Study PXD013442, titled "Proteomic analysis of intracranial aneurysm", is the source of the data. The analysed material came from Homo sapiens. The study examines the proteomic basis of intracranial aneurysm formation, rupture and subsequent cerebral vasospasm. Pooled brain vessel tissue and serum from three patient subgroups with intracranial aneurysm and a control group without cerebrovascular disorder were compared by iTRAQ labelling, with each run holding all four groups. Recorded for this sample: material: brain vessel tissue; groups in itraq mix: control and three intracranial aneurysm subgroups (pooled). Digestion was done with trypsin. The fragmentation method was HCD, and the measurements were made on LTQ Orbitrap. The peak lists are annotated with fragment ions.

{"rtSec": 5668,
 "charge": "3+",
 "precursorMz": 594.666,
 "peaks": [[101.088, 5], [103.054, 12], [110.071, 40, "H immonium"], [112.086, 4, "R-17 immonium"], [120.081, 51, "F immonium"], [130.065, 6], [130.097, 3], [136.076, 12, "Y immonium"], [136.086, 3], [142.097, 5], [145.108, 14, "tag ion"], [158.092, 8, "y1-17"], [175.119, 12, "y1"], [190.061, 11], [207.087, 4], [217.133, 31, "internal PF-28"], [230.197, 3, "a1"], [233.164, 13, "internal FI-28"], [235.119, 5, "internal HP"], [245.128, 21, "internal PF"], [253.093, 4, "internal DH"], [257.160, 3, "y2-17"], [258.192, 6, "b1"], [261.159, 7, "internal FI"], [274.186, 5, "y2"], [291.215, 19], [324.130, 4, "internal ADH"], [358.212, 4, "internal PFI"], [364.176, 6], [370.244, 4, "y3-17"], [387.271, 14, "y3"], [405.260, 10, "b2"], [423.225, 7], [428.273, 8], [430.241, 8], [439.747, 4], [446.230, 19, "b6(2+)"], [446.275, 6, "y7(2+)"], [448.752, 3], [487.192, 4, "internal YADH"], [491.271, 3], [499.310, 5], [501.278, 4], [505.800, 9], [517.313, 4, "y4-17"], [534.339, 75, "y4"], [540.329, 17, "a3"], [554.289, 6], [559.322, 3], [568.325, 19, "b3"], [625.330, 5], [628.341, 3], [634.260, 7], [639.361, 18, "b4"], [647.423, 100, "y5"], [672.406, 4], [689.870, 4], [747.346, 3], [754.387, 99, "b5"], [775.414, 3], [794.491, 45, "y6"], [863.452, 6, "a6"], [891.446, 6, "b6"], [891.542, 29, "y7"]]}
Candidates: {"(itraq4)-LFYADHPFIFLVR": "99%"}
Modifications: an iTRAQ 4-plex tag on the N-terminus | Chemical formula: C87[13C]3H128N19[15N]O18 | Explained intensity: 82% | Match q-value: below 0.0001 | Source protein: Serpin H1 (SERPINH1, P50454) | Residues the ladder does not order: none